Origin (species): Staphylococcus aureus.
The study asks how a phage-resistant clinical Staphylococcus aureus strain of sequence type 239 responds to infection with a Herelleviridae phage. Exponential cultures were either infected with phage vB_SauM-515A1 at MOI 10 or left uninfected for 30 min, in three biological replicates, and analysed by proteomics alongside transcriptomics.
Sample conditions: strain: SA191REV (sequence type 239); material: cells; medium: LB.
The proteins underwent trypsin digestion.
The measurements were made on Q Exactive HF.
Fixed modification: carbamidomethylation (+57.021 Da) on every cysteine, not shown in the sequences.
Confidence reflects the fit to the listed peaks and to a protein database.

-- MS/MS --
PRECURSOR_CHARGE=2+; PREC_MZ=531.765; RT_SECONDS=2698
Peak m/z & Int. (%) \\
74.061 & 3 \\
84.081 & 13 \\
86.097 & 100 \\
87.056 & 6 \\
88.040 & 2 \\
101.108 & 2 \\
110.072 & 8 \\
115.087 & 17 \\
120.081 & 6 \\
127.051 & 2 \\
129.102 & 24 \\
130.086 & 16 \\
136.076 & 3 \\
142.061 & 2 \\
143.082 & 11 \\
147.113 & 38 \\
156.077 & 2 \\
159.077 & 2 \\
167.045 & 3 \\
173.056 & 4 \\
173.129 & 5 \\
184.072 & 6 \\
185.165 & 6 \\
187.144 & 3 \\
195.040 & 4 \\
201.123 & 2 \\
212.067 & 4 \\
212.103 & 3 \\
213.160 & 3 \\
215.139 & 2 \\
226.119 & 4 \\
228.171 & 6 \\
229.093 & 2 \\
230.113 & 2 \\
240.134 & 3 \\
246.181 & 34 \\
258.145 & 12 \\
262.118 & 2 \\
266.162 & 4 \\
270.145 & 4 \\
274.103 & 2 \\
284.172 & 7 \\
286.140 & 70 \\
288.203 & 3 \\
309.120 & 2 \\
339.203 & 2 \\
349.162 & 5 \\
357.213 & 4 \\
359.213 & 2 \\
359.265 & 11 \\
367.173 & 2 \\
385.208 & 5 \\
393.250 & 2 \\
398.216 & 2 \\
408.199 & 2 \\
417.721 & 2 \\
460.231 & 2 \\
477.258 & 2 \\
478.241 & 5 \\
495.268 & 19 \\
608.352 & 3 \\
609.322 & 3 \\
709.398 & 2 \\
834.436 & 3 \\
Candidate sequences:
* NNPQSEFVK	firm
Monoisotopic mass: 1061.5142 Da; Backbone bonds with an ion: 5 of 8; Observed mass: 1061.515 Da; Order not shown by the fragments: P3-Q4, S5-E6
Peak assignments:
147.113 → y1
246.181 → y2
393.250 → y3
609.322 → y5
834.436 → y7
417.721 → y7++
229.093 → b2
129.102 → y1-H2O
130.086 → y1-NH3
228.171 → y2-H2O
212.067 → b2-NH3
309.120 → b3-NH3
87.056 → a1
84.081 → K-NH3 immonium
101.108 → K immonium
120.081 → F immonium